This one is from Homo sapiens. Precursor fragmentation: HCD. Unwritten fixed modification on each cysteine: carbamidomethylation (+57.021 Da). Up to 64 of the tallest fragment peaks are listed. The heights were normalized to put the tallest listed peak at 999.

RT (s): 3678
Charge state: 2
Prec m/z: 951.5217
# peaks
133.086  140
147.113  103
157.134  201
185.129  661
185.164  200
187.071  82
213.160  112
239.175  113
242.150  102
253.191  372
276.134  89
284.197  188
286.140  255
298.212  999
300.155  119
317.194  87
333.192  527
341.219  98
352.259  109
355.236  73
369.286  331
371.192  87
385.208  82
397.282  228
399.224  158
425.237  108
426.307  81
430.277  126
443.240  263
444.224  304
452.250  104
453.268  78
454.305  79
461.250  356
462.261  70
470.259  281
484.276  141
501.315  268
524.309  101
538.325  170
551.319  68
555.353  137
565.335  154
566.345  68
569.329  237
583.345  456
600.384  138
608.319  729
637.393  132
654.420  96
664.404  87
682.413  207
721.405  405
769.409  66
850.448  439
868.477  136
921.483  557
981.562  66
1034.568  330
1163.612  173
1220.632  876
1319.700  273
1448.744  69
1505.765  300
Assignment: LALVGEVGELAELFQWK
Confidence: secure, 99%
PTMs: none; Explained intensity: 78%; Backbone bonds with an ion: 15 of 16; Protein: dCTP pyrophosphatase 1 (DCTPP1, Q9H773); Position in protein: 58-74; Observed mass: 1901.029 Da
Peak annotations: 298.212: b3, 1220.632: y10, 608.319: y4, 185.129: b2, 921.483: y7, 333.192: y2, 583.345: b6, 850.448: y6, 721.405: y5, 461.250: y3, 369.286: a4, 1034.568: y8, 444.224: y3-17, 1505.765: y13, 1319.700: y11, 443.240: y3-18, 286.140: internal-VGE, 397.282: b4, 682.413: b7, 157.134: a2, 185.164: internal-LV-28, 284.197: internal-ALV, 1163.612: y9, 399.224: internal-LVGE, 565.335: b6-18, 555.353: a6, 868.477: b9, 300.155: internal-GEL, 213.160: internal-LV, 147.113: y1, 341.219: internal-ALVG, 654.420: a7, 276.134: internal-FQ, 664.404: b7-18, 371.192: internal-GELA, 187.071: internal-GE, 385.208: internal-VGEV, 426.307: a5, 454.305: b5, 1448.744: y12, 981.562: b10